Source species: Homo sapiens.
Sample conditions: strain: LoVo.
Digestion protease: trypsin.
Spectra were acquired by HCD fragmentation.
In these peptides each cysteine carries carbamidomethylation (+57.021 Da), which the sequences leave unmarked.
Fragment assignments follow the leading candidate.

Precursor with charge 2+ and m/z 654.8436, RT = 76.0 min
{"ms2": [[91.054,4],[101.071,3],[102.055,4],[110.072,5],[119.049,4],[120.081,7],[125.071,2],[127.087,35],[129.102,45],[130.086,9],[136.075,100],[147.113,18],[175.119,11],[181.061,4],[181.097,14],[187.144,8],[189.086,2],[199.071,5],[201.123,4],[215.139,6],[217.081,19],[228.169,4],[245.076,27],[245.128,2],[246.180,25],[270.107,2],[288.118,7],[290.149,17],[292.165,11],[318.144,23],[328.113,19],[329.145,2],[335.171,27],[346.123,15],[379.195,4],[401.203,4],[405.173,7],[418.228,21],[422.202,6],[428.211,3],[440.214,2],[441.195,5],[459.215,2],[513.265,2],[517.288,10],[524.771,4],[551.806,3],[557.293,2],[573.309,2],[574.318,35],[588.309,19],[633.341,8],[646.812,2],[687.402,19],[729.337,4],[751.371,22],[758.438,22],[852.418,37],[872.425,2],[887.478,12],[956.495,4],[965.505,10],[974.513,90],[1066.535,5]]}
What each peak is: {"Y immonium": 136.075, "y(10)": 974.513, "y(1)-H2O": 129.102, "y(6)": 574.318, "b(2)": 335.171, "y(2)": 246.180, "b(2)-NH3": 318.144, "y(8)": 758.438, "y(4)": 418.228, "y(7)": 687.402, "int. SE": 217.081, "y(1)": 147.113, "y(9)": 887.478, "y(1)-NH3": 130.086, "int. SEA": 288.118, "b(3)-NH3": 405.173, "b(3)": 422.202, "int. SE-H2O": 199.071, "E immonium": 102.055, "y(2)-H2O": 228.169, "y(10)-H2O": 956.495, "y(4)-NH3": 401.203, "y(11)++": 551.806, "y(6)-NH3": 557.293, "int. SEA-H2O": 270.107, "int. GVGD": 329.145, "int. SE-CO": 189.086}
Likeliest peptide: [+43.0058]-YKSEALGVGDVK (confidence 0.98)
Elemental formula: C57H93N15O20 | Monoisotopic mass: 1307.6721 Da | Mass error: +0.4 ppm | Bond coverage: 9 of 11 | Precursor neutral mass: 1307.673 Da
Probable second peptide in the scan: DETLTYAQVDR, 2+, precursor 655.82. Ions: y(1) 175.119, b(2) 245.076, b(3) 346.123, y(5) 588.309, y(6) 751.371, y(7) 852.418, y(8) 965.505